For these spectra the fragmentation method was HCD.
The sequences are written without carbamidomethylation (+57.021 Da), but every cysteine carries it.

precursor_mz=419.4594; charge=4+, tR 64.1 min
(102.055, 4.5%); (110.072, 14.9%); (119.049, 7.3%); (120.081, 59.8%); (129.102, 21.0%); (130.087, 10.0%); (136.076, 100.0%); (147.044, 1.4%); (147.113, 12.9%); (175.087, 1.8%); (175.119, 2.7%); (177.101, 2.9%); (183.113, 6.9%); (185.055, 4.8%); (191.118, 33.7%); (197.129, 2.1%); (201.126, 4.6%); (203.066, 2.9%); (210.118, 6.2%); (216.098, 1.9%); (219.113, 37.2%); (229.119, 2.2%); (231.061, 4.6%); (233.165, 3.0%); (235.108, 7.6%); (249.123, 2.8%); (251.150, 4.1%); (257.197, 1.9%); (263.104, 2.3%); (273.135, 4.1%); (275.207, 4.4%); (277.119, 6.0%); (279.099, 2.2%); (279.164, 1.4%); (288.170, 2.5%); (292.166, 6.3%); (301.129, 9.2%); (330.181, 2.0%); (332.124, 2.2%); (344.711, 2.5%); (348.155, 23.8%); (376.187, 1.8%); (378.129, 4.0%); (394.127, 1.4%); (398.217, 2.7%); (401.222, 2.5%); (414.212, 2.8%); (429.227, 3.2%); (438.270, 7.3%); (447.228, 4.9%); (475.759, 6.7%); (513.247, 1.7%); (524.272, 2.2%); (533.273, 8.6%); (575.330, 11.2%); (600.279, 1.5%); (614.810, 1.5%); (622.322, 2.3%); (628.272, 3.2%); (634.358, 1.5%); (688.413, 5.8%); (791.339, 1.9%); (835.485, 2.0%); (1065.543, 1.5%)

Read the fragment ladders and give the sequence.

Since the precursor at m/z 419.4594 has charge 4+, its neutral mass is 1673.808 Da.

Starting from water plus a proton (19.018), the y series reads from the C-terminus:
y1 147.113: +128.095 = K
y2 275.207: +128.094 = K
y3 438.270: +163.063 = Y
y4 575.330: +137.060 = H
y5 688.413: +113.083 = L/I
y6 835.485: +147.072 = F
y8 1065.543: +230.058 = possibly D + D
From the last y ion to the intact peptide (MH+): 609.27 = a gap, left open

b series from the N-terminal end, starting value H+ (1.007):
b2 219.113: +218.106 = maybe A + F; order not shown
b3 348.155: +129.042 = E
b4 447.228: +99.073 = V

Across the two ladders, b 447.228 to the complement of y 1065.543: 163.05 = Y

From these steps alone: (218.106 Da)EVY(230.058 Da)FLHYKK. I and L are not distinguished.

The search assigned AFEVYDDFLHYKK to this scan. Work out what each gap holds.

218.106 = AF (calculated 218.106)
230.058 = DD (calculated 230.054)
Calculated mass 1673.809 Da; observed 1673.808 Da.

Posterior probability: 99%
Peak identities:
imm. E	102.055
imm. H	110.072
imm. F	120.081
y1-H2O	129.102
y1-NH3	130.087
imm. Y	136.076
y1	147.113
a2	191.118
internal DD-CO	203.066
b2	219.113
internal EV	229.119
internal DD	231.061
internal DF-CO	235.108
internal FE-CO	249.123
internal LH	251.150
y2-H2O	257.197
internal DF	263.104
internal HY-CO	273.135
y2	275.207
internal FE	277.119
internal YD	279.099
y6^3	279.164
y4^2	288.170
internal YK	292.166
internal HY	301.129
y5^2	344.711
b3	348.155
internal FEV	376.187
internal DDF	378.129
internal YDD	394.127
internal FLH	398.217
internal LHY	414.212
internal HYK	429.227
y3	438.270
b4	447.228
y7^2	475.759
internal DFLH	513.247
y8-H2O^2	524.272
y8^2	533.273
y4	575.330
y9^2	614.810
y5	688.413
y6	835.485
y8	1065.543